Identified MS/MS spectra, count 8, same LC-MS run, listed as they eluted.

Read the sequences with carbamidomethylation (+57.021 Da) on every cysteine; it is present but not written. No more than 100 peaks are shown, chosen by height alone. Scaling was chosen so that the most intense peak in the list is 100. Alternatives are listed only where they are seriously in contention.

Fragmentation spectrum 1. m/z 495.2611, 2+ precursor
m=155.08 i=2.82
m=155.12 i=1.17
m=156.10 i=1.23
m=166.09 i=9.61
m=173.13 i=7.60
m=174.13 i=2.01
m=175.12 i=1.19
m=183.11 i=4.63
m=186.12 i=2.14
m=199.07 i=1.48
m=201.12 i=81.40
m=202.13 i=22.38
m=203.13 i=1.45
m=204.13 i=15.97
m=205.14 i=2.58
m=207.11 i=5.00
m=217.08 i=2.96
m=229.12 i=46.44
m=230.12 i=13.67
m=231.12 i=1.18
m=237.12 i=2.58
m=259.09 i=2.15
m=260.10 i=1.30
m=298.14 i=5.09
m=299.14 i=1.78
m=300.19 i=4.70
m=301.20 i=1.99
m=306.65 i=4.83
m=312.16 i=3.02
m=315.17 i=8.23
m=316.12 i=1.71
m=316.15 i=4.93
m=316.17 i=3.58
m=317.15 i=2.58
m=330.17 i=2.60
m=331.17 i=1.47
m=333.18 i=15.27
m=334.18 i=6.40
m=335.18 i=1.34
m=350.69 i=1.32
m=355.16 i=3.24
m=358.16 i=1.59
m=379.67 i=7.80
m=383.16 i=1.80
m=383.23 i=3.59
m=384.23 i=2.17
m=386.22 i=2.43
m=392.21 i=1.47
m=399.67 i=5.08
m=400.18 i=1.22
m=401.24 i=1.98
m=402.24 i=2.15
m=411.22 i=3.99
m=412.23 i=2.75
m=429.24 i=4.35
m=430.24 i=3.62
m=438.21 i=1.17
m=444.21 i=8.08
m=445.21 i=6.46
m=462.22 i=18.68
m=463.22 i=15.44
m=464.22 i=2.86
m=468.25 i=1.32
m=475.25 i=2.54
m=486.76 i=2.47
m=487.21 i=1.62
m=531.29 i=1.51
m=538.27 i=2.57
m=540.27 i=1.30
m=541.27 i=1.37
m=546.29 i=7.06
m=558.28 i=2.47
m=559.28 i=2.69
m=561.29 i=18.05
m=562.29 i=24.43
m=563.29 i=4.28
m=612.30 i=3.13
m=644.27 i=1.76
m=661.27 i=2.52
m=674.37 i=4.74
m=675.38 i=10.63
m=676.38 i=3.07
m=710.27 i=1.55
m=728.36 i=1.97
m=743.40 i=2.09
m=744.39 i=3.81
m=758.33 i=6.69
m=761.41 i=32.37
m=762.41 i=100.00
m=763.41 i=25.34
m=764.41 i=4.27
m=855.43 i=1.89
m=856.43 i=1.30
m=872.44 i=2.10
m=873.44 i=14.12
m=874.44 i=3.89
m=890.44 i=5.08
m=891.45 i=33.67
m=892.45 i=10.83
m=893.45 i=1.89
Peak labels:
201.12 a2
229.12 b2
761.41 y7
202.13 a2 iso1
462.22 y4
561.29 y5
204.13 y2
333.18 y3
230.12 b2 iso1
315.17 y3-H2O
444.21 y4-H2O
334.18 y3 iso1
298.14 b3-H2O
890.44 y8
316.15 b3
674.37 y6
300.19 SLV internal
429.24 b4
411.22 b4-H2O
316.17 y3-H2O iso1
312.16 ESL-H2O internal
217.08 ES internal
330.17 ESL internal
205.14 y2 iso1
259.09 EE internal
186.12 y2-H2O
872.44 y8-H2O
743.40 y7-H2O
301.20 SLV internal iso1
401.24 a4
299.14 b3-H2O iso1
316.12 EEG internal
358.16 VEE internal
199.07 ES-H2O internal
203.13 a2 iso2
335.18 y3 iso2
Ranking:
1. VESLVEEGK - 0.99
Modifications: none | Protein's organism: Chlamydomonas reinhardtii | Observed mass: 988.508 Da

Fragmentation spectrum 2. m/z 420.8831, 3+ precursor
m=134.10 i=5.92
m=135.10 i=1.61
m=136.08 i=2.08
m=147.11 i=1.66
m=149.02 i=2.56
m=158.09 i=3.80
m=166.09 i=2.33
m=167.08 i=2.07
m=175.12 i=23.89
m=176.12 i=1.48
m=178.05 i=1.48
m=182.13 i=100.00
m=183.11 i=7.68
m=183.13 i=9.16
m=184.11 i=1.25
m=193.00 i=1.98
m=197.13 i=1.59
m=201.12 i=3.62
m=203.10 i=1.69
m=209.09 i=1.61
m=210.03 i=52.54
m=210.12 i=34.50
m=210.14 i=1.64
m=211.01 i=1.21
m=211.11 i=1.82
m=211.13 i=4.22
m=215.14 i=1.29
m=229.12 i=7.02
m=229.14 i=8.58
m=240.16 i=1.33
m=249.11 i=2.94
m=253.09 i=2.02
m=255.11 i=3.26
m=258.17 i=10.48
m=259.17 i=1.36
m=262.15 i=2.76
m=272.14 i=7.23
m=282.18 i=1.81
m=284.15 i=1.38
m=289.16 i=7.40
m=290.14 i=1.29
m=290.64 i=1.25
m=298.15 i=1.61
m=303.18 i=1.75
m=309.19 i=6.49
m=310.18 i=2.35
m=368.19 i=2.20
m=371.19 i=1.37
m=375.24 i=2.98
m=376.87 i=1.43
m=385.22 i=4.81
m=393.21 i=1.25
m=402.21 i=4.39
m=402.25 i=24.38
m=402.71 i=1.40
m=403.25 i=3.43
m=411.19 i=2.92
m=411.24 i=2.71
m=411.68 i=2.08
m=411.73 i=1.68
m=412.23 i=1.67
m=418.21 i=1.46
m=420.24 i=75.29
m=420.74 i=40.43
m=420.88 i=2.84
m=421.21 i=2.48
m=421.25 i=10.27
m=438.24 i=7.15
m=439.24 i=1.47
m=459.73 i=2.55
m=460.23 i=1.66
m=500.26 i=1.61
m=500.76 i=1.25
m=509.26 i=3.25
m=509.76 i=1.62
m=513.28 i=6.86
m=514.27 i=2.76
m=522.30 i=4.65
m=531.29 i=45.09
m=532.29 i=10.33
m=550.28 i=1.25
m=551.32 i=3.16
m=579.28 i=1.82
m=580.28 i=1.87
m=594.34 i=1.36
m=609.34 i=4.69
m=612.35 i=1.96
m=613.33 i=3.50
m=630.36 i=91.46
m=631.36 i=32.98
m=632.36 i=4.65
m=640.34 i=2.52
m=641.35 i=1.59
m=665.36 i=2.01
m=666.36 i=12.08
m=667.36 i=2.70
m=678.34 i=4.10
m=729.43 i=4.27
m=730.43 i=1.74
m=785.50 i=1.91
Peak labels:
175.12 y1
666.36 y6
609.34 y5
522.30 y4
402.21 y7 2+
158.09 y1-NH3
509.26 y9 2+
375.24 y3
420.88 precursor 3+
262.15 y2
667.36 y6 iso1
459.73 y8 2+
460.23 y8 2+ iso1
509.76 y9 2+ iso1
298.15 b5 2+
176.12 y1 iso1
402.71 y7 2+ iso1
393.21 y7-H2O 2+
Ranking:
1. DKVDHGSFLSR - 0.90
Modifications: none | Protein's organism: Chlamydomonas reinhardtii | Observed mass: 1259.627 Da

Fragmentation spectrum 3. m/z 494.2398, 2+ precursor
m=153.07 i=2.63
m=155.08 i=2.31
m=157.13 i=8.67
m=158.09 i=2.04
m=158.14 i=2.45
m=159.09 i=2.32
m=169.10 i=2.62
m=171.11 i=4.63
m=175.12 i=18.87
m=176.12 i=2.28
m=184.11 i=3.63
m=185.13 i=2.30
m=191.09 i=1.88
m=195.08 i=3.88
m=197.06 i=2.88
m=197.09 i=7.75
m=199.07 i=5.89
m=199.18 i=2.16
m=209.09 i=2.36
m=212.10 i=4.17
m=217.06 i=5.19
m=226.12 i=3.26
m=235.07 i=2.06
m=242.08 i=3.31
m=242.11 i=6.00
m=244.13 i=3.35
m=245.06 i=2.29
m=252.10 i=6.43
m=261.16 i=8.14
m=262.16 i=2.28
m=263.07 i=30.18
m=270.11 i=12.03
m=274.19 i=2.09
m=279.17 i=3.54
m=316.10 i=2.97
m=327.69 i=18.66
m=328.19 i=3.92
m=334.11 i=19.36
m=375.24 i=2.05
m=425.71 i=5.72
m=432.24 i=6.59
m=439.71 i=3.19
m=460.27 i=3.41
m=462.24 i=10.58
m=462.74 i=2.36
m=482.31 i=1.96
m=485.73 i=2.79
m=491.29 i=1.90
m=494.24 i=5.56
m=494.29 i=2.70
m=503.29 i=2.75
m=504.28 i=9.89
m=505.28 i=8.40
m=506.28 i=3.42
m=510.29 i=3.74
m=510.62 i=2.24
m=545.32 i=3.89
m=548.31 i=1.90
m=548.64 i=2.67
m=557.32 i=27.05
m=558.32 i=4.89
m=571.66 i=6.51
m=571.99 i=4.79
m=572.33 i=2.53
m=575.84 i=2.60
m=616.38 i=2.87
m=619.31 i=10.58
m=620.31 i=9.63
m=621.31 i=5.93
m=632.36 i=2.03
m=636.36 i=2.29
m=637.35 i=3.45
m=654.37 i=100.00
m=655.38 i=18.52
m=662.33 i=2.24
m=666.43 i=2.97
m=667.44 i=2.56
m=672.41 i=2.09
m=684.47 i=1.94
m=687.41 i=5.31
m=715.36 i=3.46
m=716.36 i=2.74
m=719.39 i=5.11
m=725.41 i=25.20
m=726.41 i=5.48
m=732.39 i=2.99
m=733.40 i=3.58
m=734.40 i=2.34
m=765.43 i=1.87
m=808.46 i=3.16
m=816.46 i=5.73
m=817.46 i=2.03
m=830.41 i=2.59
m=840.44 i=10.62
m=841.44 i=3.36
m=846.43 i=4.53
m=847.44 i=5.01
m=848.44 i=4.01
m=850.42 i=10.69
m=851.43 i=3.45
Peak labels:
654.37 y5
263.07 b2
557.32 y4
725.41 y6
334.11 b3
175.12 y1
327.69 y5 2+
655.38 y5 iso1
270.11 b3-CH4SO
840.44 y7
462.24 precursor-CH4SO 2+
199.07 b2-CH4SO
494.24 precursor 2+
726.41 y6 iso1
558.32 y4 iso1
328.19 y5 2+ iso1
279.17 y4 2+
637.35 y5-NH3
460.27 y3
841.44 y7 iso1
316.10 b3-H2O
485.73 precursor-NH3 2+
169.10 AP internal
462.74 precursor-CH4SO 2+ iso1
159.09 imm W
245.06 b2-H2O
176.12 y1 iso1
274.19 y2
235.07 a2
158.09 y1-NH3
Ranking:
1. M[Oxidation]DAPPWVR - 0.99
Modifications: oxidation on M1 | Protein's organism: Chlamydomonas reinhardtii | Observed mass: 986.465 Da

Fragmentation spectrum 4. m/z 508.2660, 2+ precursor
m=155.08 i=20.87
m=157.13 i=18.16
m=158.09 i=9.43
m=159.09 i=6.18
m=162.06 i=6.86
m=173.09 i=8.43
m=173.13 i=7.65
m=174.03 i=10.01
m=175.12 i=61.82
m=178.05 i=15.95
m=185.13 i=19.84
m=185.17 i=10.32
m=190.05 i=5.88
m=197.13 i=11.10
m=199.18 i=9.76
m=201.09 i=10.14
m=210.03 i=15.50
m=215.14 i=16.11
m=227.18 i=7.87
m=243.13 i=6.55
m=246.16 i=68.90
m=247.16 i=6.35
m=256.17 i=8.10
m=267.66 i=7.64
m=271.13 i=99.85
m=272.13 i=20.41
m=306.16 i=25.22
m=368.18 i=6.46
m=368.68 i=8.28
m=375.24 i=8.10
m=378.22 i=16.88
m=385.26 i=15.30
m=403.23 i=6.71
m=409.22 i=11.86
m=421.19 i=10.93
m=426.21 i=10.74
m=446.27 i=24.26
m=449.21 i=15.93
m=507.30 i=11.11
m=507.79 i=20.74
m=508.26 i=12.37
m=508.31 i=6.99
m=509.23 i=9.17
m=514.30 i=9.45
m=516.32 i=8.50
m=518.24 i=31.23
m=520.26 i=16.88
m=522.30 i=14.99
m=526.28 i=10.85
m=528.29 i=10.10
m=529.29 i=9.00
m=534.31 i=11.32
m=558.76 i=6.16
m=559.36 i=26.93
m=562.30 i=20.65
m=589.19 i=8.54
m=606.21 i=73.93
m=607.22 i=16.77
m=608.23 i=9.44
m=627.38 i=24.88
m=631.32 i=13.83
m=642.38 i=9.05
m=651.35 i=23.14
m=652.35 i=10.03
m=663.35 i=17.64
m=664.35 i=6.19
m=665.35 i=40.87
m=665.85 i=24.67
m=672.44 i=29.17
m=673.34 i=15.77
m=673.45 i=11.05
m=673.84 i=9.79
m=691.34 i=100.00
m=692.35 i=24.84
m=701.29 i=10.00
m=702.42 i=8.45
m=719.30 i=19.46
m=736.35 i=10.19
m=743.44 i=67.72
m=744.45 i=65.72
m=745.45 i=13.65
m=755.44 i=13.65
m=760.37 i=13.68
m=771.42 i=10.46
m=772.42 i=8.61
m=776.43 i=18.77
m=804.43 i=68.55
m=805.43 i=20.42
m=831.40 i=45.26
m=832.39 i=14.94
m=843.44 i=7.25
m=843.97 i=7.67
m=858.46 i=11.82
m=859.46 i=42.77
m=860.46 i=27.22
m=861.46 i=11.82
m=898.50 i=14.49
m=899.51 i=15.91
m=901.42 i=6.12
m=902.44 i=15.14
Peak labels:
175.12 y1
831.40 y7
518.24 y4
306.16 y2
185.13 b2
157.13 a2
902.44 y8
631.32 y5
760.37 y6
508.26 precursor 2+
421.19 y3
158.09 y1-NH3
256.17 b3
Ranking:
1. LAAEIPDMR - 0.99
Modifications: none | Protein's organism: Chlamydomonas reinhardtii | Observed mass: 1014.517 Da

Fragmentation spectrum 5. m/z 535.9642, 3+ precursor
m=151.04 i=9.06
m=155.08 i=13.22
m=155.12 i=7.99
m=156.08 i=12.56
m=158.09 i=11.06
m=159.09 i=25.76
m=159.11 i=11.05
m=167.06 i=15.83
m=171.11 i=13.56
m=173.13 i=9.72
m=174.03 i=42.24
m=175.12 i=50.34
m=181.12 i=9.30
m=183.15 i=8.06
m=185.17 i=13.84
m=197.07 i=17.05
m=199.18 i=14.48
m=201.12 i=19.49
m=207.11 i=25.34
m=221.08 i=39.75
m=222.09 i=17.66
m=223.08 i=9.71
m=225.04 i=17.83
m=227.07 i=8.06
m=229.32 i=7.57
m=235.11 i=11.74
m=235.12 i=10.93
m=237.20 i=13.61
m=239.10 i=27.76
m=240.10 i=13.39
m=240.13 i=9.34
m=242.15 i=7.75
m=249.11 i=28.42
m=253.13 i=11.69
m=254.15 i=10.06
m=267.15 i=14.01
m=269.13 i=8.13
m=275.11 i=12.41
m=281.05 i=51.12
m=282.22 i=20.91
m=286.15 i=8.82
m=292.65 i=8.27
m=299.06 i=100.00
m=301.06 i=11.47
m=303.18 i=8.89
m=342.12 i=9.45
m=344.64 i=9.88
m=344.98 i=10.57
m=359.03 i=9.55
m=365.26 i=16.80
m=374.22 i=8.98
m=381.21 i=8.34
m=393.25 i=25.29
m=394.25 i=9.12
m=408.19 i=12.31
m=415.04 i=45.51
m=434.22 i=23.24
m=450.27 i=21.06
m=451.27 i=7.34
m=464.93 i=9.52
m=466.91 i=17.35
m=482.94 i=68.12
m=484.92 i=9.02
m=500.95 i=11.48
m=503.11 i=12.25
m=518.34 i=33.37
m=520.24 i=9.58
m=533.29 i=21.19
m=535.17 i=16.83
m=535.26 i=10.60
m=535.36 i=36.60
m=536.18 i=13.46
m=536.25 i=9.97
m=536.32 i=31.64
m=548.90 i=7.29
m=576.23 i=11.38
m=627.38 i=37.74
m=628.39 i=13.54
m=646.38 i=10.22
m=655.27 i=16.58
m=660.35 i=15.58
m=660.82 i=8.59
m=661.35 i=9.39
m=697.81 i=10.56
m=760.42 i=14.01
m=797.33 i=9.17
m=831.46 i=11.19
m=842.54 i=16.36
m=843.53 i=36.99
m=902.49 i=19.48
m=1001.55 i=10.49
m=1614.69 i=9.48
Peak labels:
175.12 y1
207.11 a2
434.22 y3
533.29 y4
902.49 y8
267.15 y4 2+
760.42 y6
235.11 b2
831.46 y7
158.09 y1-NH3
1001.55 y9
303.18 y2
286.15 y2-NH3
Ranking:
1. AYVTGLVAANLVMQR - 0.99
Modifications: none | Protein's organism: Chlamydomonas reinhardtii | Observed mass: 1604.871 Da

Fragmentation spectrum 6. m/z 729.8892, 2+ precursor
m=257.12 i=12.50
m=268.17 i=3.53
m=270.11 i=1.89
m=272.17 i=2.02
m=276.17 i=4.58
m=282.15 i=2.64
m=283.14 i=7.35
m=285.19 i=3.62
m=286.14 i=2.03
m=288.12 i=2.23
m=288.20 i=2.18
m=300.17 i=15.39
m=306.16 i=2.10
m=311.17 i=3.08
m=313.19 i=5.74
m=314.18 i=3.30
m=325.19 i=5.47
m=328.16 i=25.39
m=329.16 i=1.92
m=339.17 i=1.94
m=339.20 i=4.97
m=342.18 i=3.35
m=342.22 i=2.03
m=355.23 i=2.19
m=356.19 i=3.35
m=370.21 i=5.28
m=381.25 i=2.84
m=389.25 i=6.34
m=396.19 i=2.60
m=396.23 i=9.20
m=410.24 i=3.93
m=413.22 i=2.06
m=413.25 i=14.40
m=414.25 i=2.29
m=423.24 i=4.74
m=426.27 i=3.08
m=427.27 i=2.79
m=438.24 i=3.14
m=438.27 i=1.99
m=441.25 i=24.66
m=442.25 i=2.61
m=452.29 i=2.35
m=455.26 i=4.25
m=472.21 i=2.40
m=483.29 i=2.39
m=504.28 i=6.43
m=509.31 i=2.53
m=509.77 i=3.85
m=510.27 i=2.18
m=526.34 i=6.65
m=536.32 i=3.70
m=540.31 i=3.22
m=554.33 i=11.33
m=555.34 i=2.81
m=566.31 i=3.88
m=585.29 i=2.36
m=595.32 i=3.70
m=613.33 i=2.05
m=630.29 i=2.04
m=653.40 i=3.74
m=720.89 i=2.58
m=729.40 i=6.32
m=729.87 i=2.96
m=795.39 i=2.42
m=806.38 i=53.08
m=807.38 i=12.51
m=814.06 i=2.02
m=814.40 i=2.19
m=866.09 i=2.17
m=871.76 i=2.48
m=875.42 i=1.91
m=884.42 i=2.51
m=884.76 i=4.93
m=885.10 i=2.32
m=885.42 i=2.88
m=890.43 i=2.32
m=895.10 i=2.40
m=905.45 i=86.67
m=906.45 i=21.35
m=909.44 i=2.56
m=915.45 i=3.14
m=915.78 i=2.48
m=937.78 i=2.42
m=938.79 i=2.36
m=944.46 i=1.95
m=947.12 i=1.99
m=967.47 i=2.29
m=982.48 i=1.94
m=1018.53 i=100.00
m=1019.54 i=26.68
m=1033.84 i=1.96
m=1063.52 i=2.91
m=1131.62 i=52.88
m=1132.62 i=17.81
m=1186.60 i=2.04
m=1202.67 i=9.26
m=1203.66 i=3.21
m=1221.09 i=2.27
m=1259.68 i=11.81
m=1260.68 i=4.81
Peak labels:
1018.53 y9
1131.62 y10
1019.54 y9 iso1
328.16 b4
441.25 b5
1132.62 y10 iso1
300.17 a4
413.25 a5
257.12 b3
1202.67 y11
313.19 QAL internal
370.21 GQAL internal
423.24 b5-H2O
566.31 y10 2+
509.77 y9 2+
540.31 b6
1203.66 y11 iso1
442.25 b5 iso1
720.89 precursor-H2O 2+
414.25 a5 iso1
510.27 y9 2+ iso1
306.16 y2
329.16 b4 iso1
Ranking:
1. AGQALVQESLGVMR - 0.90
Modifications: none | Protein's organism: Chlamydomonas reinhardtii | Observed mass: 1457.764 Da

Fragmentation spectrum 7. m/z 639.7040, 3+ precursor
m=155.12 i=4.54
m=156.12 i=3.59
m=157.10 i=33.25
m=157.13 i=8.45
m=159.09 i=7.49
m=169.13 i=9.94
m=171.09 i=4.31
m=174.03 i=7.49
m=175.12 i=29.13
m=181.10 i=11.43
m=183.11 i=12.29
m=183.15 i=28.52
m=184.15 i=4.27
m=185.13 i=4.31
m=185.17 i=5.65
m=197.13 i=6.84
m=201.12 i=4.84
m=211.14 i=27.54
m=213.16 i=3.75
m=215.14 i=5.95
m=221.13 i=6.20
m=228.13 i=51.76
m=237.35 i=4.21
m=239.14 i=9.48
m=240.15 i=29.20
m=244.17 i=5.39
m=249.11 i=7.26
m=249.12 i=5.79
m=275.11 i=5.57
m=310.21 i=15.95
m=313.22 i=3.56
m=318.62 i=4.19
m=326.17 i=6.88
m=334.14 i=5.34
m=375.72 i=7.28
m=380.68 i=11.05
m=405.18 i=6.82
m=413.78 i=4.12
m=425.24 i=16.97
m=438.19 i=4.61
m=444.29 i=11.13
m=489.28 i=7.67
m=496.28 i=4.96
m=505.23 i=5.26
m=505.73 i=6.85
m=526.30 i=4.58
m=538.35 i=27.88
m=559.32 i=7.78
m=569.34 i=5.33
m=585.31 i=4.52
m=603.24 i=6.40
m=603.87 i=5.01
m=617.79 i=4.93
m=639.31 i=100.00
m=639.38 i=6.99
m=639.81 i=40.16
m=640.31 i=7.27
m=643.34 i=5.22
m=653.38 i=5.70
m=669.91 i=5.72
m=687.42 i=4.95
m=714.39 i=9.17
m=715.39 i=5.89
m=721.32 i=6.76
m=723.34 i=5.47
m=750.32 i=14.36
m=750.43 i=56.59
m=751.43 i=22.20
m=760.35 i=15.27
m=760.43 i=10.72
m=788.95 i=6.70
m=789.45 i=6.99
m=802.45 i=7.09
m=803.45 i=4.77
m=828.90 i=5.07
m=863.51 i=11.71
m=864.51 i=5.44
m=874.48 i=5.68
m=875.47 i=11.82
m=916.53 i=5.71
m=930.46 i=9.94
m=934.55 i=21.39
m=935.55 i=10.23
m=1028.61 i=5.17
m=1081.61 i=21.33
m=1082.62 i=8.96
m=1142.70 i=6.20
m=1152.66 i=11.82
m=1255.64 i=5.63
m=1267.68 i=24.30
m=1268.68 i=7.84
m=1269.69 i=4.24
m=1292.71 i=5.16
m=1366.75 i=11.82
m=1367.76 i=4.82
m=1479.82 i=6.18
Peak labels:
750.43 y6
228.13 b3
157.10 b2
175.12 y1
538.35 y4
1267.68 y11
751.43 y6 iso1
934.55 y8
1081.61 y9
425.24 PLVD internal
310.21 PLV internal
1152.66 y10
1366.75 y12
863.51 y7
935.55 y8 iso1
1082.62 y9 iso1
1268.68 y11 iso1
375.72 y6 2+
789.45 y14 2+ iso1
326.17 IPD internal
405.18 DAFA internal
788.95 y14 2+
1479.82 y13
916.53 y8-H2O
653.38 y5
864.51 y7 iso1
334.14 DAF internal
496.28 PLVDA internal
1367.76 y12 iso1
1269.69 y11 iso2
Ranking:
1. GVALPLVDAFAIPDHILR - 0.99
Modifications: none | Protein's organism: Chlamydomonas reinhardtii | Observed mass: 1916.090 Da

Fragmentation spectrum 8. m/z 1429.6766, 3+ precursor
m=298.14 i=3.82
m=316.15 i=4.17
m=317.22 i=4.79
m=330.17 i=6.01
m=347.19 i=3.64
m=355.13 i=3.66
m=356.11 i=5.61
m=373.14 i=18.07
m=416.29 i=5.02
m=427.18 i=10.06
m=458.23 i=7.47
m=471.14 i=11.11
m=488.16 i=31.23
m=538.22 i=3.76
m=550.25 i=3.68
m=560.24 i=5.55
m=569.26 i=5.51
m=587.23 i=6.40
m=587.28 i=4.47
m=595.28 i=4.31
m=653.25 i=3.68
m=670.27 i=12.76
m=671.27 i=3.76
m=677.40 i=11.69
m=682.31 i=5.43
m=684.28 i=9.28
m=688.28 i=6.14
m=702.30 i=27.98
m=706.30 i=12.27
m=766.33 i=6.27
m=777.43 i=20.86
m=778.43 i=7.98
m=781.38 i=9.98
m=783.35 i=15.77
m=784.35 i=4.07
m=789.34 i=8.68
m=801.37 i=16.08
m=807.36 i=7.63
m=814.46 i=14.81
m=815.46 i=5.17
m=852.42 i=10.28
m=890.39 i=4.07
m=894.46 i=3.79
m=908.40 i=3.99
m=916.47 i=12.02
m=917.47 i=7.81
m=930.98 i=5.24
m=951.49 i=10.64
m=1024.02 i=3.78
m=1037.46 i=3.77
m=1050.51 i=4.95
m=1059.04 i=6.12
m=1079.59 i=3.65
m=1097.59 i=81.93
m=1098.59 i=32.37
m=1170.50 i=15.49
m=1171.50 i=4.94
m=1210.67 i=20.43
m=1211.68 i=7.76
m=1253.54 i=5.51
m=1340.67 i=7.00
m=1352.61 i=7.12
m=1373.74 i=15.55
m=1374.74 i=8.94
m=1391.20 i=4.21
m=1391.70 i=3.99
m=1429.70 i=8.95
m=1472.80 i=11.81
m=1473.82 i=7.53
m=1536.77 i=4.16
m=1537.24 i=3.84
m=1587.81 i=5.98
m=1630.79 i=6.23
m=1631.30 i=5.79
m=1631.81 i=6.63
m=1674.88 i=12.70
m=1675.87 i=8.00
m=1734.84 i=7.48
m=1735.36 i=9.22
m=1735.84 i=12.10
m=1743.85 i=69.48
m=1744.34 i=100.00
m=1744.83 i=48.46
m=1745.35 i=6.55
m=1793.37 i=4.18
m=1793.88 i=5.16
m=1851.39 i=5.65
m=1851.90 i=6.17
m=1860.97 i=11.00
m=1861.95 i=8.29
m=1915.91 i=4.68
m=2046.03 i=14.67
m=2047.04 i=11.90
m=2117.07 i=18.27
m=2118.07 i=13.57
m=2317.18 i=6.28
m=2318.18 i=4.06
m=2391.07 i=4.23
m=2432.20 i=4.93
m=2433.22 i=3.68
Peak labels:
1744.34 y30 2+ iso1
1097.59 y9
1743.85 y30 2+
1744.83 y30 2+ iso2
1098.59 y9 iso1
488.16 DQED internal
702.30 b6
1210.67 y10
2117.07 y18
373.14 DQE internal
801.37 b7
783.35 b7-H2O
1373.74 y11
814.46 y7
2046.03 y17
2118.07 y18 iso1
1674.88 y14
706.30 PESTYQ internal
2047.04 y17 iso1
1472.80 y12
677.40 y6
1860.97 y15
781.38 PWHNFV internal
684.28 b6-H2O
1374.74 y11 iso1
1675.87 y14 iso1
1211.68 y10 iso1
1734.84 y30-H2O 2+
458.23 b4
1340.67 y23 2+
2317.18 y20
1630.79 y28 2+
1059.04 y18 2+
330.17 b3
1587.81 y13
569.26 b5-H2O
682.31 PWHNF internal
930.98 y15 2+
815.46 y7 iso1
1793.88 y31 2+ iso1
416.29 y4
1050.51 y18-NH3 2+
2432.20 y21
317.22 y3
587.28 b5
1391.20 y24 2+
1793.37 y31 2+
316.15 DTV internal
1536.77 y26 2+
784.35 b7-H2O iso1
2318.18 y20 iso1
1391.70 y24 2+ iso1
298.14 DTV-H2O internal
355.13 DQE-H2O internal
Ranking:
1. TIDQEDVPESTYQTTFDTVAGQWSDVYLPWHNFVAVK - 0.99
Modifications: none | Protein's organism: Chlamydomonas reinhardtii | Observed mass: 4286.008 Da

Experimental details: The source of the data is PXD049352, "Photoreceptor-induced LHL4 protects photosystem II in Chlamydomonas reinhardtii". The sample was sourced from Chlamydomonas reinhardtii. Mildly lysed cells crosslinked with DMTMM, thylakoids purified and separated by BN-PAGE; LHL4 bands excised, re-crosslinked, in-gel digested; 180 min LC gradient, Orbitrap Exploris 480, stepped HCD, charge 3-8. The protein sample was treated with trypsin for digestion. The mass spectrometer used for acquisition was Orbitrap Exploris 480.